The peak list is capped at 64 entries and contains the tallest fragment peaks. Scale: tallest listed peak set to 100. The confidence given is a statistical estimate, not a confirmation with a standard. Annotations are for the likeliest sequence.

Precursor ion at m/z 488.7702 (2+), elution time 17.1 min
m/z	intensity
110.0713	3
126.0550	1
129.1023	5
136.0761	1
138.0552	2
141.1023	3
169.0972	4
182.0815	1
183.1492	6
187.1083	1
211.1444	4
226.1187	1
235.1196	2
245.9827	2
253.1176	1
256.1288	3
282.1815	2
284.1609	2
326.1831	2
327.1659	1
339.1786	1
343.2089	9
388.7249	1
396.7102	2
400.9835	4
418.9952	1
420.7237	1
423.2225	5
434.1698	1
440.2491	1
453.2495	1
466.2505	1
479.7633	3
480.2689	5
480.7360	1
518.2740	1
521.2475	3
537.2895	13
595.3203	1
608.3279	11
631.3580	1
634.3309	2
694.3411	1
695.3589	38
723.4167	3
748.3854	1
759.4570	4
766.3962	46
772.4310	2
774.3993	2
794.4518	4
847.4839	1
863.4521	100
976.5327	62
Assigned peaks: y3 +PRA (343.21), y4 +H (480.27), y5 +G (537.29), y6 +A (608.33), y7 +S (695.36), y8 +A (766.40), y9 +P (863.45), b2 +LP (211.14), b3 +A (282.18), b5 +SA (440.25), b7 +GH (634.33), y3-NH3 (326.18), y7-H2O++ (339.18), y8-H2O (748.39), y9-H2O++ (423.22), a2 (183.15), p-H2O++ (479.76), p (976.53), int. PA-CO (141.10), int. PA (169.10), int. HP (235.12), int. PAS (256.13), int. PASA (327.17), int. PASAGH (521.25), H immonium (110.07)
ID: LPASAGHPRA
P(correct): 0.99
Calculated mass: 975.5250 Da | Intensity explained: 86% | Cleavages seen: 7 of 9 | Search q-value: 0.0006 | Protein match: UV-stimulated scaffold protein A (UVSSA, Q2YD98) | Protein positions: 257-266 | Organism: Homo sapiens

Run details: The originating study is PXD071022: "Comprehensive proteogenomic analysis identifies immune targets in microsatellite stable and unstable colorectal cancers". Organism of origin: Homo sapiens. Frozen tumour tissue was homogenised and lysed in CHAPS. MHC I complexes were immunoprecipitated with W6/32, eluted with acid and peptides desalted on C18 stage tips. Runs used a nanoLC Aurora 25 cm C18 column with a 106 min gradient on an Orbitrap Ascend in DDA mode. The sample: material: primary tumor tissue (colon); clinical group: colorectal adenocarcinoma; extract: HLA class I peptides (W6/32 immunoprecipitation). No digest: the peptides were measured without adding a protease. Acquisition instrument: Orbitrap Ascend.